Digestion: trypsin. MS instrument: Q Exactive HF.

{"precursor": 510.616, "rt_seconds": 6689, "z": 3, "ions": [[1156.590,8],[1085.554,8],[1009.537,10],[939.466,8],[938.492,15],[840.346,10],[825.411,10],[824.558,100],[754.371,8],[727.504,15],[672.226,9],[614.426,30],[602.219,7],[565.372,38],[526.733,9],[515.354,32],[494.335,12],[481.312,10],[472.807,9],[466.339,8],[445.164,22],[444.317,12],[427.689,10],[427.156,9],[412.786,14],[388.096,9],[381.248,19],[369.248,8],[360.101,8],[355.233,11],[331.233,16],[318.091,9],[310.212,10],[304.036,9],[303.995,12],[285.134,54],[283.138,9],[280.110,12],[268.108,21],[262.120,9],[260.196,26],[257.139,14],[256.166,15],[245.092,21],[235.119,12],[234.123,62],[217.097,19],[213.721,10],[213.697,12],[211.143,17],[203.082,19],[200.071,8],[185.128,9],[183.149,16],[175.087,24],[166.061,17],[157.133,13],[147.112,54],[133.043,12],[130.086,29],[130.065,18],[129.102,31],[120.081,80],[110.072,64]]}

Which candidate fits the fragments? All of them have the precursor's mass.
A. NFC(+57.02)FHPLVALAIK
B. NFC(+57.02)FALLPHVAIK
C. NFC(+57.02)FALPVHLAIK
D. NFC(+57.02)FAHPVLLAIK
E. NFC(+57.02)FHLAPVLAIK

Option A, NFC(+57.02)FHPLVALAIK. Matched b and y ion counts: 11 for A, 5 for B, 6 for C, 6 for D and 8 for E.

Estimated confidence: very strong
Peak identities: 110.072: H immonium; 120.081: F immonium; 129.102: y1-18; 130.086: y1-17; 133.043: C(cam) immonium; 147.112: y1; 157.133: internal AL-28; 183.149: internal PL-28; 185.128: internal AL; 211.143: internal PL; 234.123: a2; 235.119: internal HP; 245.092: b2-17; 256.166: internal ALA; 257.139: internal FH-28; 260.196: y2; 262.120: b2; 285.134: internal FH; 310.212: internal PLV; 331.233: y3; 355.233: internal VALA; 369.248: internal ALAI; 381.248: internal PLVA; 412.786: y8^2; 444.317: y4; 445.164: internal C(+57.02)FH; 481.312: y9^2; 494.335: internal PLVAL; 515.354: y5; 565.372: internal PLVALA; 614.426: y6; 727.504: y7; 824.558: y8